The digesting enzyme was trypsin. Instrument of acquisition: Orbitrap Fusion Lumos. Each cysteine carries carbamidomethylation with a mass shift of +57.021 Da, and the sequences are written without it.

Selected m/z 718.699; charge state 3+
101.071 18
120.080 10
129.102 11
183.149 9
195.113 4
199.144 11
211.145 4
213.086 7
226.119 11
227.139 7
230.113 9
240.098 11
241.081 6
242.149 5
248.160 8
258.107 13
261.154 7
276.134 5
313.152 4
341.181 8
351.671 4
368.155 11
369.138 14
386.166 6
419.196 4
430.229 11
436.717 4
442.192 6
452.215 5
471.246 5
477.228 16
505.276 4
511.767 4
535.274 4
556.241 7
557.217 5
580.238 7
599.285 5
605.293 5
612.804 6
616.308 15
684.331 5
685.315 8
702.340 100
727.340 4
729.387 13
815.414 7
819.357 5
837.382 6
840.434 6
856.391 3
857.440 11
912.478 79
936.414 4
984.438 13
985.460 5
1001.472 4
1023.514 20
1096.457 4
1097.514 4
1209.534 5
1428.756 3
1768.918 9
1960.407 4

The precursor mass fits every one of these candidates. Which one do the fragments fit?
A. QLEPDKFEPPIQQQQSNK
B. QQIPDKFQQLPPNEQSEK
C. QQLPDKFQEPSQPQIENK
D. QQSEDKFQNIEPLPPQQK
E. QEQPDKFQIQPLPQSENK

E fits best. Matches among the b and y ions: 2 for A, 1 for B, 2 for C, 0 for D and 12 for E.

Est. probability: 0.99
Peak assignments: a(1) at 101.071, immonium F at 120.080, y(1)-H2O at 129.102, int(PL-CO) at 183.149, int(PL) at 211.145, int(PD) at 213.086, int(QP) at 226.119, a(2) at 230.113, b(2)-H2O at 240.098, b(2)-NH3 at 241.081, int(QI) at 242.149, b(2) at 258.107, y(2) at 261.154, int(FQ) at 276.134, int(PQS) at 313.152, int(PDK) at 341.181, y(6)++ at 351.671, b(3)-H2O at 368.155, b(3)-NH3 at 369.138, b(3) at 386.166, int(PQSE) at 442.192, y(4) at 477.228, y(9)-H2O++ at 511.767, b(5)-H2O at 580.238, y(5) at 605.293, b(10)-H2O++ at 612.804, int(PDKFQ) at 616.308, y(6)-H2O at 684.331, y(6)-NH3 at 685.315, y(6) at 702.340, int(PDKFQI) at 729.387, y(7) at 815.414, b(7)-NH3 at 856.391, y(8) at 912.478, b(8)-NH3 at 984.438, b(8) at 1001.472, y(9)-NH3 at 1023.514, b(9)-NH3 at 1097.514, y(12) at 1428.756, y(15) at 1768.918